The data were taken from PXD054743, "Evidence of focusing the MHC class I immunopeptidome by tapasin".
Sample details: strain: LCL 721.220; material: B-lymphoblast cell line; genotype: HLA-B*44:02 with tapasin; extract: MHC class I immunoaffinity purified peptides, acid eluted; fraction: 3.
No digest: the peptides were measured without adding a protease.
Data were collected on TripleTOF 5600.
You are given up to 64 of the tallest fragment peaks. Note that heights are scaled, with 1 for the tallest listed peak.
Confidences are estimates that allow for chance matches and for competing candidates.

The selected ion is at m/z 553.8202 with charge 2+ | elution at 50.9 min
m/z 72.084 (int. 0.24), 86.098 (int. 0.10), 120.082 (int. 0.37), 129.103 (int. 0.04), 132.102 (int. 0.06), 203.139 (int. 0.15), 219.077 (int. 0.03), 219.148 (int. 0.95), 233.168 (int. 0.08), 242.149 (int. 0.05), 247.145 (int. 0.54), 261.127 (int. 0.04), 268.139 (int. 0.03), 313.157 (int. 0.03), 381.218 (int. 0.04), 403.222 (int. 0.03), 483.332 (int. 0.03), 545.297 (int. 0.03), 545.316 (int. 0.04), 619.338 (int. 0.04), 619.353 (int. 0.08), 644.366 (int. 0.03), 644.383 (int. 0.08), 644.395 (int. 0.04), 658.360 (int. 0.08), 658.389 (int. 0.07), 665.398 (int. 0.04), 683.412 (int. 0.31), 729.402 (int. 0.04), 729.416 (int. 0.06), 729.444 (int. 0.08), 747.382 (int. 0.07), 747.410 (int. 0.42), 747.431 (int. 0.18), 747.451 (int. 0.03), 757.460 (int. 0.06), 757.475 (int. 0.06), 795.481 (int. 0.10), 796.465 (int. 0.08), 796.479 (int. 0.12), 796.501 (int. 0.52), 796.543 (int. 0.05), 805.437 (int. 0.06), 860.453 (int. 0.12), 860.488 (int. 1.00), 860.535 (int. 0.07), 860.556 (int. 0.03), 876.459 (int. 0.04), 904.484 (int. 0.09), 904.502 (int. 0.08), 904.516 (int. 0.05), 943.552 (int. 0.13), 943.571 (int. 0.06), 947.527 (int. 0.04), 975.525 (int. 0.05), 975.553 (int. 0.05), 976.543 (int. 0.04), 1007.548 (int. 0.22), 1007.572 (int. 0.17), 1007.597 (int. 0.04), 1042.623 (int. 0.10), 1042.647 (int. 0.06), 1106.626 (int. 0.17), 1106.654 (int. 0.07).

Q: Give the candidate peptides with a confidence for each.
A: VFLQRLM[Oxidation]AL 0.99

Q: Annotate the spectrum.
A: 86.098 (immonium L/I); 120.082 (immonium F); 132.102 (y(1)); 203.139 (y(2)); 219.148 (a(2)); 242.149 (internal LQ); 247.145 (b(2)); 261.127 (internal LM[Oxidation]); 545.316 (p-NH3++); 619.353 (y(5)); 644.383 (b(5)); 747.410 (y(6)); 757.475 (b(6)); 796.501 (y(7)-CH4SO); 860.488 (y(7)); 904.502 (b(7)); 943.571 (y(8)-CH4SO); 975.553 (b(8)); 1007.572 (y(8))